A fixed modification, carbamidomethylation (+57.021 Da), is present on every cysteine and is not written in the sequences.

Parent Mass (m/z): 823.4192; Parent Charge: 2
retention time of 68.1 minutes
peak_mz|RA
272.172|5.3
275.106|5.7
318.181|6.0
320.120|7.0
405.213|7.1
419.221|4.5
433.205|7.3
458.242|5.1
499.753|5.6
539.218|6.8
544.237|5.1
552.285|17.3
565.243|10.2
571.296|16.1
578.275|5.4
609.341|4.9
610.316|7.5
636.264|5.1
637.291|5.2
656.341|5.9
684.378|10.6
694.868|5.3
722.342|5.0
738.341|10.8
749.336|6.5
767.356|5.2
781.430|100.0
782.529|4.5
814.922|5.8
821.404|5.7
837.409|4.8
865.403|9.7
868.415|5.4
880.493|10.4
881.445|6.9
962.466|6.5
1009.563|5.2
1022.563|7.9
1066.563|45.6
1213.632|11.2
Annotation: y7 = 781.430 | y10 = 1066.563 | y5 = 571.296 | y11 = 1213.632 | y6 = 684.378 | y8 = 880.493 | b8 = 865.403 | b4 = 433.205 | a4 = 405.213 | b3 = 320.120 | b9 = 962.466 | internal GFL = 318.181 | p-NH3^2 = 814.922 | y2 = 272.172 | b6 = 637.291 | a8 = 837.409
Top hit: N(+0.98)GFLFGEVPINGQPR (95%)
Mods: deamidation on N1
Bonds covered: 9 of 14
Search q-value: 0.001

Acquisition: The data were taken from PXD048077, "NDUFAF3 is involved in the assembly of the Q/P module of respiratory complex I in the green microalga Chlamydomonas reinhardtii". Sample origin: Chlamydomonas reinhardtii. The sample: material: purified mitochondria; extract: immunoprecipitation eluate. Digest: trypsin. Instrument used: Q Exactive.